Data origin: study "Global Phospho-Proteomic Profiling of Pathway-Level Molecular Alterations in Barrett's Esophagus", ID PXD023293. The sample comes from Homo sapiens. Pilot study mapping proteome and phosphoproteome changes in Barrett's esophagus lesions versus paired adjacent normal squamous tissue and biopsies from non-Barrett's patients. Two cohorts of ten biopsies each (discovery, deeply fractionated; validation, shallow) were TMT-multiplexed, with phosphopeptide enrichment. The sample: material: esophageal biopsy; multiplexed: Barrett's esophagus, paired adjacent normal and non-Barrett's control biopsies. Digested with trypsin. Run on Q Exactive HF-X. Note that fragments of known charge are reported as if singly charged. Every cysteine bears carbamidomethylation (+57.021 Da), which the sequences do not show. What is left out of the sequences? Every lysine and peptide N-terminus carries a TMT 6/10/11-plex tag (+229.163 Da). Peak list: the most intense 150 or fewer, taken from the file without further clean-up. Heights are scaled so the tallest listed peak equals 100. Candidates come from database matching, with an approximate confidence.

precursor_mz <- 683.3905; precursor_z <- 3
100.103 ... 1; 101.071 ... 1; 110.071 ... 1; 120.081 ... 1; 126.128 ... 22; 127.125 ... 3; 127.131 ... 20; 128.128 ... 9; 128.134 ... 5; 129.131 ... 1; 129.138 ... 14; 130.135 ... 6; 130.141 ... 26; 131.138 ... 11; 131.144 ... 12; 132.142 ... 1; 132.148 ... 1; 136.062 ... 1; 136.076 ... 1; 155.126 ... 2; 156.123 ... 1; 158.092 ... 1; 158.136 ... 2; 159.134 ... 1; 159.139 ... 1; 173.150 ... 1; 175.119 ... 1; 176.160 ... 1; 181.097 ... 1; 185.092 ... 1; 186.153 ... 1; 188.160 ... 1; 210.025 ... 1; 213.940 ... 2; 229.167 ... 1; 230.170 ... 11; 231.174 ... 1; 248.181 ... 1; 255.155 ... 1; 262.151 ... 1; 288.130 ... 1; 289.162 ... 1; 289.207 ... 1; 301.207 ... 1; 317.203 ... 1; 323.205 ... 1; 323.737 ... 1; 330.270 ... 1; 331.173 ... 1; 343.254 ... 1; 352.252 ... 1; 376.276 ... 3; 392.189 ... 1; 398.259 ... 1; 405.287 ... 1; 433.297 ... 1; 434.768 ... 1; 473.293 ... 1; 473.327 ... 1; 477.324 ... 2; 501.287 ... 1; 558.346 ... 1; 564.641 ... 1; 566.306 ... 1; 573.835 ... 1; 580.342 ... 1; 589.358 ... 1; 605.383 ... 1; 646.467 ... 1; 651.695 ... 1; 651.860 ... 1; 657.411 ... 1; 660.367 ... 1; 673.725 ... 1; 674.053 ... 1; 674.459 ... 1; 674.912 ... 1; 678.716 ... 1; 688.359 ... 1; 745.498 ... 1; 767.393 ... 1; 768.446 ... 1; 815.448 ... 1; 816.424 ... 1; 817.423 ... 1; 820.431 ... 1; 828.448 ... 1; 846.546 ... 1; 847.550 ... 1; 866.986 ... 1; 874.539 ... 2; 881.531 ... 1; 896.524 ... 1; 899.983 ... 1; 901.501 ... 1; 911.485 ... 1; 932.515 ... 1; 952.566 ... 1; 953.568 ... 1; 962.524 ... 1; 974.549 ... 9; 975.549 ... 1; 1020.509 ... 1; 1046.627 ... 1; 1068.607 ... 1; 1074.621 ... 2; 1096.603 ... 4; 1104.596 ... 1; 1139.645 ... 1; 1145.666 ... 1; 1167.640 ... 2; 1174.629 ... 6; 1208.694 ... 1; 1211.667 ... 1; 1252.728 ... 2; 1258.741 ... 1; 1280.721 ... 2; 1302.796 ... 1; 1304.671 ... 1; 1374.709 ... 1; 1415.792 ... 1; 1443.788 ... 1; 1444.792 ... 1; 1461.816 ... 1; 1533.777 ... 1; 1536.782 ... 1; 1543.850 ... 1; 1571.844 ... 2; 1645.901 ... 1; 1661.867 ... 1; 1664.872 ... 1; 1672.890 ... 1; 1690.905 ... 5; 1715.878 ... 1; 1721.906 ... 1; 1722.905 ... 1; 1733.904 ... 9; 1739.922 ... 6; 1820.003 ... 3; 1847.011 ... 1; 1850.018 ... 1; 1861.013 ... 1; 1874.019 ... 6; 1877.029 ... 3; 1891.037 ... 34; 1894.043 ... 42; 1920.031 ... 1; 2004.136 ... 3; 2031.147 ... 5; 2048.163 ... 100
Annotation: {"101.07": "imm Q", "126.13": "tag reporter", "127.13": "tag reporter", "127.13": "tag reporter", "128.13": "tag reporter", "128.13": "tag reporter", "129.13": "tag reporter", "129.14": "tag reporter", "130.14": "tag reporter", "130.14": "tag reporter", "131.14": "tag reporter", "131.14": "tag reporter", "132.14": "tag reporter+i", "132.15": "tag reporter+i", "136.08": "imm Y", "230.17": "cleaved tag", "231.17": "cleaved tag+i", "289.21": "a1", "317.20": "b1", "376.28": "y1", "473.29": "b5(2+)", "477.32": "y2", "605.38": "y3", "646.47": "a2", "674.46": "b2", "745.50": "b3", "768.45": "y4", "846.55": "a4", "847.55": "a4+i", "874.54": "b4", "881.53": "y5", "952.57": "y6", "953.57": "y6+i", "1068.61": "a6", "1096.60": "b6", "1139.65": "a7", "1167.64": "b7", "1174.63": "y8", "1252.73": "a8", "1280.72": "b8", "1374.71": "y10", "1415.79": "a9", "1443.79": "b9", "1444.79": "b9+i", "1543.85": "a10", "1571.84": "b10", "1672.89": "b11", "2048.16": "precursor"}
Ranking:
1) SKAEAEALYQTK and a sodium ion in place of a proton (+21.982 Da), position not fixed by the fragments (prob. 0.40)